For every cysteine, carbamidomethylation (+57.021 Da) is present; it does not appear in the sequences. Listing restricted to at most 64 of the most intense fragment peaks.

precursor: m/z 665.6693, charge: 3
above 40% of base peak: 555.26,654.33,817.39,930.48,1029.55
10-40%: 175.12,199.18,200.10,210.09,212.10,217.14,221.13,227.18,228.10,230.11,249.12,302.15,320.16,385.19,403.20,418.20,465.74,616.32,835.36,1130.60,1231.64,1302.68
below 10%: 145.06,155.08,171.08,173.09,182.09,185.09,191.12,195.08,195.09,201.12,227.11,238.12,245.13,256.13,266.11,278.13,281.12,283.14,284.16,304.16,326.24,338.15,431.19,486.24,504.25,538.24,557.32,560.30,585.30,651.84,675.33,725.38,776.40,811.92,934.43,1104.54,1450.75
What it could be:
* GSTQATFATTVLYVHNER (0.99)
Mods: none; Chemical formula: C87H135N25O29; Calculated mass: 1993.9858 Da; Precursor error: +0.2 ppm; Intensity explained: 72%; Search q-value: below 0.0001; Measured neutral mass: 1993.986 Da
Explained peaks: b(2) at 145.06, AT-H2O internal at 155.08, AT internal at 173.09, y(1) at 175.12, QA internal at 200.10, TV internal at 201.12, TQ-H2O internal at 212.10, TF-CO internal at 221.13, b(3)-H2O at 228.10, TQ internal at 230.11, TF internal at 249.12, y(4)²⁺ at 278.13, ATF-H2O internal at 302.15, y(2) at 304.16, ATF internal at 320.16, y(3) at 418.20, y(7)²⁺ at 465.74, y(4)-NH3 at 538.24, y(4) at 555.26, y(10)²⁺ at 616.32, y(11)²⁺ at 651.84, y(5) at 654.33, y(12)²⁺ at 725.38, y(6) at 817.39, y(7) at 930.48, y(8) at 1029.55, y(9) at 1130.60, y(10) at 1231.64, y(11) at 1302.68

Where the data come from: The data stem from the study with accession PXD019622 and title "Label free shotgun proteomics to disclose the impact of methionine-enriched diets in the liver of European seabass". Origin (species): Dicentrarchus labrax. The proteins were cleaved with trypsin. Instrument of acquisition: Q Exactive.